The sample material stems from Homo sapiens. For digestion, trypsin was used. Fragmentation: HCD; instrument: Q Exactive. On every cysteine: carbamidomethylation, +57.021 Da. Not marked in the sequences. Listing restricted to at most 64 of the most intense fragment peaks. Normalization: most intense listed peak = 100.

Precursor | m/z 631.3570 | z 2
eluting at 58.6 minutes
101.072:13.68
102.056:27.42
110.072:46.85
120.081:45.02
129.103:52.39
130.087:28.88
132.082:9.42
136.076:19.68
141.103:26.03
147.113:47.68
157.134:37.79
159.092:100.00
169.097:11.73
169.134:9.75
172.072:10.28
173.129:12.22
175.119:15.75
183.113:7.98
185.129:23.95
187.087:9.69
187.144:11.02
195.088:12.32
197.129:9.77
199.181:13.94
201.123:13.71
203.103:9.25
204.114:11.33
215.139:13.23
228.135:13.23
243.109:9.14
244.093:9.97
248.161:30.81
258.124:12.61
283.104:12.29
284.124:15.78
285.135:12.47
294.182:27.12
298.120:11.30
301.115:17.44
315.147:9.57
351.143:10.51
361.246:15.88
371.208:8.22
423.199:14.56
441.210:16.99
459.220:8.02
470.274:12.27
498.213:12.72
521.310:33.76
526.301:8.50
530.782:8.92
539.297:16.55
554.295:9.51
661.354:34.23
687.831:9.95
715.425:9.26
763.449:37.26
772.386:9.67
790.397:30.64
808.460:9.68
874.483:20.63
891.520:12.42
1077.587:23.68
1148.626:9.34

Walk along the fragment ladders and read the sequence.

The precursor at m/z 631.3570, charge 2+, has a neutral mass of 1260.699 Da.

y fragments, read from the C-terminus, starting with one water and one proton (19.018):
y1 147.113: +128.095 = K
y2 294.182: +147.069 = F
y(n) 521.310: +227.128 = a gap that fits A + R, or L/I + N, or Q + V (order open)
y(n) 763.449: +242.139 = a gap that fits E + L/I, or K + N (order open)
y(n) 1077.587: +314.138 = a gap that fits Q + W (order open)
y(n) 1148.626: +71.039 = A
What remains between the final y ion and the whole peptide (MH+)? 113.08 = L/I

Reading from the N-terminal end, the b series starts at a proton (1.007):
b2 185.129: +184.122 = a gap that fits A + L/I (order open)
b3 371.208: +186.079 = W

From b 371.208, y 763.449 and the neutral mass: 128.06 = Q

Combined: LAWQ[gap 242.139][gap 227.128]FK. These steps give only the mass of each gap. Read L as L or I.

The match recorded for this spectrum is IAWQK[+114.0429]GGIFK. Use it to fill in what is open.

242.139: K[+114.0429], 242.138 by calculation
227.128: GGI, 227.127 by calculation
Total: 1260.698 Da calculated, 1260.699 Da from the precursor.

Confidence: 0.99
Peak assignments:
imm Q: 101.072
imm F: 120.081
y1-H2O: 129.103
y1-NH3: 130.087
y1: 147.113
a2: 157.134
imm W: 159.092
b2: 185.129
int GGI: 228.135
y2: 294.182
b3: 371.208
int K[+114.0429]GGI: 470.274
y5: 521.310
y8-NH3++: 530.782
y8++: 539.297
y6: 763.449
y7-NH3: 874.483
y8: 1077.587
y9: 1148.626